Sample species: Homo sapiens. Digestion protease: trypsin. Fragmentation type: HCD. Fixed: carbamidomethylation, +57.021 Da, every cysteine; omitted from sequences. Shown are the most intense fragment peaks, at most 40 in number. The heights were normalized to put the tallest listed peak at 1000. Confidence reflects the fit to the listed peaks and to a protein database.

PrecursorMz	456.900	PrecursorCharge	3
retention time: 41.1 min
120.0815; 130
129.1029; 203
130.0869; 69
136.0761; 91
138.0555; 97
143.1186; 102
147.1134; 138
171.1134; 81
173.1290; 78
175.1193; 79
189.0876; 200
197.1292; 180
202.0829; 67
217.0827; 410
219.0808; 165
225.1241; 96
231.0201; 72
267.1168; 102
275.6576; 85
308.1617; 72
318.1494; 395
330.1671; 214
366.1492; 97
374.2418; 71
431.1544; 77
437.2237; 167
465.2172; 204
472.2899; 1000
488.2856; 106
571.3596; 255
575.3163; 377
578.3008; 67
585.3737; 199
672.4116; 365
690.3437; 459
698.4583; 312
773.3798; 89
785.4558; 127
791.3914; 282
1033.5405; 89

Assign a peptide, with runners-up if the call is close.
1. VAM(ox)FLTDSNNIK (0.99)

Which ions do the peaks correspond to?
Imm-F 120.0815
y1-H2O+ 129.1029
y1-NH3+ 130.0869
a2+ 143.1186
y1+ 147.1134
b2+ 171.1134
b3+ 318.1494
int LTD 330.1671
int AM(ox)F 366.1492
y3+ 374.2418
int DSNN 431.1544
a4+ 437.2237
b4+ 465.2172
y4+ 488.2856
y5+ 575.3163
b5+ 578.3008
y6+ 690.3437
y7-H2O+ 773.3798
y7+ 791.3914
y9-H2O+ 1033.5405

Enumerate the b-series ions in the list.
b2, b3, b4 and b5.

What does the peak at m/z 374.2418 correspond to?
mz=374.2418; ion=y3+; description=the last 3 residues (NIK), charge 1+